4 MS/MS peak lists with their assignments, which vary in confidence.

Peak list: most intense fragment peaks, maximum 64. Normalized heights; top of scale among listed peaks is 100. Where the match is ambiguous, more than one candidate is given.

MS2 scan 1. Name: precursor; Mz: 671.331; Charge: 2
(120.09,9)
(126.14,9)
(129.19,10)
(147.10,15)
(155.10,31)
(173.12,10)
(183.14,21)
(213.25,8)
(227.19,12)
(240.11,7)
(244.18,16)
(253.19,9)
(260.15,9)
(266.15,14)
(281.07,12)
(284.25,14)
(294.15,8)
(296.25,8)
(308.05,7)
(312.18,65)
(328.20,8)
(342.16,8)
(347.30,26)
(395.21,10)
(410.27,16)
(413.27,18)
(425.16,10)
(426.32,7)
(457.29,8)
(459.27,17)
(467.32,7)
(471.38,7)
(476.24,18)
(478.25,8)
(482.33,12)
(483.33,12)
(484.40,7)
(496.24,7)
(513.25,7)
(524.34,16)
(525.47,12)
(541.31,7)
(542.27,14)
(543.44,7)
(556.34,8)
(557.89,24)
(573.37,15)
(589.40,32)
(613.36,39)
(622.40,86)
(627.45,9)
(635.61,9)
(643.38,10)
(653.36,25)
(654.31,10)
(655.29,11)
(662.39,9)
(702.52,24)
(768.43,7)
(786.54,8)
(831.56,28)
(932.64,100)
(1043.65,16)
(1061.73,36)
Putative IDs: {"S[Phospho]LETEILESLK": "99%"}
Residues the ladder does not order: S1-L2
Identified fragments:
(120.09,9) = unassigned
(126.14,9) = unassigned
(129.19,10) = y1-18
(147.10,15) = y1
(155.10,31) = unassigned
(173.12,10) = unassigned
(183.14,21) = b2-98
(213.25,8) = unassigned
(227.19,12) = unassigned
(240.11,7) = unassigned
(244.18,16) = unassigned
(253.19,9) = a2
(260.15,9) = y2
(266.15,14) = unassigned
(281.07,12) = b2
(284.25,14) = unassigned
(294.15,8) = unassigned
(296.25,8) = unassigned
(308.05,7) = unassigned
(312.18,65) = b3-98
(328.20,8) = unassigned
(342.16,8) = unassigned
(347.30,26) = y3
(395.21,10) = unassigned
(410.27,16) = b3
(413.27,18) = b4-98
(425.16,10) = unassigned
(426.32,7) = unassigned
(457.29,8) = unassigned
(459.27,17) = y4-17
(467.32,7) = unassigned
(471.38,7) = unassigned
(476.24,18) = y4
(478.25,8) = unassigned
(482.33,12) = unassigned
(483.33,12) = a4
(484.40,7) = unassigned
(496.24,7) = unassigned
(513.25,7) = unassigned
(524.34,16) = unassigned
(525.47,12) = unassigned
(541.31,7) = unassigned
(542.27,14) = b5-98
(543.44,7) = unassigned
(556.34,8) = unassigned
(557.89,24) = unassigned
(573.37,15) = unassigned
(589.40,32) = y5
(613.36,39) = unassigned
(622.40,86) = prec-98(2+)
(627.45,9) = unassigned
(635.61,9) = unassigned
(643.38,10) = unassigned
(653.36,25) = unassigned
(654.31,10) = unassigned
(655.29,11) = unassigned
(662.39,9) = prec-18(2+)
(702.52,24) = y6
(768.43,7) = b7-98
(786.54,8) = unassigned
(831.56,28) = y7
(932.64,100) = y8
(1043.65,16) = y9-18
(1061.73,36) = y9

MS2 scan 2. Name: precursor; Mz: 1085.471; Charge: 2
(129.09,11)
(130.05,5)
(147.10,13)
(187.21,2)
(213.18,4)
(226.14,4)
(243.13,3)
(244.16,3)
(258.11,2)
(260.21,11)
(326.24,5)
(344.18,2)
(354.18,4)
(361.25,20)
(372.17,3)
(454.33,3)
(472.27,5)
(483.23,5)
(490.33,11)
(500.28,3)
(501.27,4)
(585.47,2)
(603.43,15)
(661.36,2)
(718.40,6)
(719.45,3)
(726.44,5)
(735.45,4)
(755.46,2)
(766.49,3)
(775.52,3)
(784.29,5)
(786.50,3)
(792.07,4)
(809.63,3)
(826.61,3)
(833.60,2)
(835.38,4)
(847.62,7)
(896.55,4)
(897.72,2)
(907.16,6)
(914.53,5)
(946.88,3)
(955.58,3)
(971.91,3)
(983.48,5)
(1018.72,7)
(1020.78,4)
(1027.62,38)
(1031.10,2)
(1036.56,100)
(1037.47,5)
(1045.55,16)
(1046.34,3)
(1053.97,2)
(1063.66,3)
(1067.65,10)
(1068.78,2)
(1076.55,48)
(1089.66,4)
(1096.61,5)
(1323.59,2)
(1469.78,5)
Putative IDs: {"ENQEC[Carbamidomethyl]PRS[Phospho]LEEDLETLK": "99%"}
Residues the ladder does not order: E1-N2, P6-R7, L9-E10
Identified fragments:
(129.09,11) = y1-18
(130.05,5) = unassigned
(147.10,13) = y1
(187.21,2) = unassigned
(213.18,4) = unassigned
(226.14,4) = b2-18
(243.13,3) = y2-17
(244.16,3) = b2
(258.11,2) = unassigned
(260.21,11) = y2
(326.24,5) = unassigned
(344.18,2) = unassigned
(354.18,4) = b3-18
(361.25,20) = y3
(372.17,3) = b3
(454.33,3) = unassigned
(472.27,5) = y4-18
(483.23,5) = b4-18
(490.33,11) = y4
(500.28,3) = unassigned
(501.27,4) = b4
(585.47,2) = y5-18
(603.43,15) = y5
(661.36,2) = b5
(718.40,6) = y6
(719.45,3) = y6 isotope
(726.44,5) = unassigned
(735.45,4) = b12-98(2+)
(755.46,2) = y12(2+)
(766.49,3) = unassigned
(775.52,3) = unassigned
(784.29,5) = unassigned
(786.50,3) = y13-98(2+)
(792.07,4) = unassigned
(809.63,3) = unassigned
(826.61,3) = unassigned
(833.60,2) = unassigned
(835.38,4) = y13(2+)
(847.62,7) = unassigned
(896.55,4) = unassigned
(897.72,2) = unassigned
(907.16,6) = unassigned
(914.53,5) = b7
(946.88,3) = unassigned
(955.58,3) = unassigned
(971.91,3) = unassigned
(983.48,5) = b8-98
(1018.72,7) = unassigned
(1020.78,4) = unassigned
(1027.62,38) = unassigned
(1031.10,2) = unassigned
(1036.56,100) = prec-98(2+)
(1037.47,5) = unassigned
(1045.55,16) = unassigned
(1046.34,3) = unassigned
(1053.97,2) = unassigned
(1063.66,3) = unassigned
(1067.65,10) = unassigned
(1068.78,2) = unassigned
(1076.55,48) = prec-18(2+)
(1089.66,4) = y9
(1096.61,5) = b9-98
(1323.59,2) = b10
(1469.78,5) = unassigned

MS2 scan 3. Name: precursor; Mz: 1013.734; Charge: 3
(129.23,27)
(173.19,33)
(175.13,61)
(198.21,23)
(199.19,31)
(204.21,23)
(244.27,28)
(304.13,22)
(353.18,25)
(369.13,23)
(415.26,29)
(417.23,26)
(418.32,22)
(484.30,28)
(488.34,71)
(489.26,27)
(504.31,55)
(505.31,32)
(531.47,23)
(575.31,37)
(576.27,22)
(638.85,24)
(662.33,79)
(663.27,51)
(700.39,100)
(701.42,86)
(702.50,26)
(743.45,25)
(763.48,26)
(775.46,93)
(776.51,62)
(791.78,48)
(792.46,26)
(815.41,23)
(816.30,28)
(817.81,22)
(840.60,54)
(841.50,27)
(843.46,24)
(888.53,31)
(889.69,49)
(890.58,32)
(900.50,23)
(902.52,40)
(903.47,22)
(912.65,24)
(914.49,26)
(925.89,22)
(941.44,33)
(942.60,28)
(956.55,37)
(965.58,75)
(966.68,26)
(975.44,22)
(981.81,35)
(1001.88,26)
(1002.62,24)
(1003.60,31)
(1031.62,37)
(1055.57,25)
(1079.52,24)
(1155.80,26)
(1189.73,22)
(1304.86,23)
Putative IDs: {"TALETESQDSAEPS[Phospho]GS[Phospho]EEESDPVSLER": "75%", "TALETESQDS[Phospho]AEPSGS[Phospho]EEESDPVSLER": "5%"}
Same sequence; the site is what is uncertain.
Identified fragments for the first candidate:
(129.23,27) = unassigned
(173.19,33) = b2
(175.13,61) = y1
(198.21,23) = unassigned
(199.19,31) = unassigned
(204.21,23) = unassigned
(244.27,28) = unassigned
(304.13,22) = y2
(353.18,25) = unassigned
(369.13,23) = unassigned
(415.26,29) = b4
(417.23,26) = y3
(418.32,22) = unassigned
(484.30,28) = unassigned
(488.34,71) = a5 or b9(2+)
(489.26,27) = unassigned
(504.31,55) = y4
(505.31,32) = unassigned
(531.47,23) = unassigned
(575.31,37) = unassigned
(576.27,22) = unassigned
(638.85,24) = unassigned
(662.33,79) = unassigned
(663.27,51) = unassigned
(700.39,100) = y6
(701.42,86) = unassigned
(702.50,26) = unassigned
(743.45,25) = b15-98(2+)
(763.48,26) = unassigned
(775.46,93) = unassigned
(776.51,62) = unassigned
(791.78,48) = unassigned
(792.46,26) = b15(2+)
(815.41,23) = y7
(816.30,28) = unassigned
(817.81,22) = unassigned
(840.60,54) = y15-98(2+) or y14(2+)
(841.50,27) = unassigned
(843.46,24) = b8-17
(888.53,31) = unassigned
(889.69,49) = y15(2+)
(890.58,32) = unassigned
(900.50,23) = unassigned
(902.52,40) = y8
(903.47,22) = y8 isotope
(912.65,24) = unassigned
(914.49,26) = unassigned
(925.89,22) = unassigned
(941.44,33) = unassigned
(942.60,28) = unassigned
(956.55,37) = unassigned
(965.58,75) = unassigned
(966.68,26) = unassigned
(975.44,22) = b9
(981.81,35) = unassigned
(1001.88,26) = unassigned
(1002.62,24) = unassigned
(1003.60,31) = unassigned
(1031.62,37) = y9
(1055.57,25) = unassigned
(1079.52,24) = unassigned
(1155.80,26) = unassigned
(1189.73,22) = unassigned
(1304.86,23) = unassigned

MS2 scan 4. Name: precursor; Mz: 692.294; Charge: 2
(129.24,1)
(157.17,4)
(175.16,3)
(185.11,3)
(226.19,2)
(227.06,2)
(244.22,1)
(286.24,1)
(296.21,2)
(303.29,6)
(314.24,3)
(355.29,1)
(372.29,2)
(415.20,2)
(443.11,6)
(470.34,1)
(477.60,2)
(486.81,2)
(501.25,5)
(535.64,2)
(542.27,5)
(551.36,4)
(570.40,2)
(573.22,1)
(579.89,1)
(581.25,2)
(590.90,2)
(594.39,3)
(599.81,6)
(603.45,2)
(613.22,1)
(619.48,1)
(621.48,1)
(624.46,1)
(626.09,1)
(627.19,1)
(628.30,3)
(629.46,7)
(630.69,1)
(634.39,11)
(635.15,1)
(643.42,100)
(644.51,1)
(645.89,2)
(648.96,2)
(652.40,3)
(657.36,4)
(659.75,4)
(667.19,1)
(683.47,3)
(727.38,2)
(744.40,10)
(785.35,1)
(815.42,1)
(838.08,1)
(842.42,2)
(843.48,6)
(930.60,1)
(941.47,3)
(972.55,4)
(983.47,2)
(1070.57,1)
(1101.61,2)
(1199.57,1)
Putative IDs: {"SPEEVDKES[Phospho]QR": "99%"}
Residues the ladder does not order: S1-P2, K7-S9
Identified fragments:
(129.24,1) = unassigned
(157.17,4) = unassigned
(175.16,3) = y1
(185.11,3) = b2
(226.19,2) = unassigned
(227.06,2) = unassigned
(244.22,1) = unassigned
(286.24,1) = unassigned
(296.21,2) = unassigned
(303.29,6) = y2
(314.24,3) = b3
(355.29,1) = unassigned
(372.29,2) = y3-98
(415.20,2) = unassigned
(443.11,6) = b4
(470.34,1) = unassigned
(477.60,2) = unassigned
(486.81,2) = y8-98(2+)
(501.25,5) = y4-98
(535.64,2) = unassigned
(542.27,5) = b5
(551.36,4) = y9-98(2+)
(570.40,2) = unassigned
(573.22,1) = unassigned
(579.89,1) = unassigned
(581.25,2) = unassigned
(590.90,2) = unassigned
(594.39,3) = unassigned
(599.81,6) = y10-98(2+)
(603.45,2) = unassigned
(613.22,1) = unassigned
(619.48,1) = unassigned
(621.48,1) = unassigned
(624.46,1) = unassigned
(626.09,1) = unassigned
(627.19,1) = unassigned
(628.30,3) = unassigned
(629.46,7) = y5-98
(630.69,1) = unassigned
(634.39,11) = unassigned
(635.15,1) = unassigned
(643.42,100) = prec-98(2+)
(644.51,1) = unassigned
(645.89,2) = unassigned
(648.96,2) = unassigned
(652.40,3) = unassigned
(657.36,4) = b6
(659.75,4) = unassigned
(667.19,1) = unassigned
(683.47,3) = prec-18(2+)
(727.38,2) = y5
(744.40,10) = y6-98
(785.35,1) = unassigned
(815.42,1) = unassigned
(838.08,1) = unassigned
(842.42,2) = y6
(843.48,6) = y7-98
(930.60,1) = unassigned
(941.47,3) = y7
(972.55,4) = y8-98
(983.47,2) = b9-98
(1070.57,1) = unassigned
(1101.61,2) = y9-98
(1199.57,1) = unassigned

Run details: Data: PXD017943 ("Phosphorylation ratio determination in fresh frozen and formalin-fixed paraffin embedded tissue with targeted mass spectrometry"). Organism(s): Homo sapiens. What were the spectra measured on? Orbitrap Fusion Lumos. Fragment masses are of low resolution, good to about 0.5 m/z.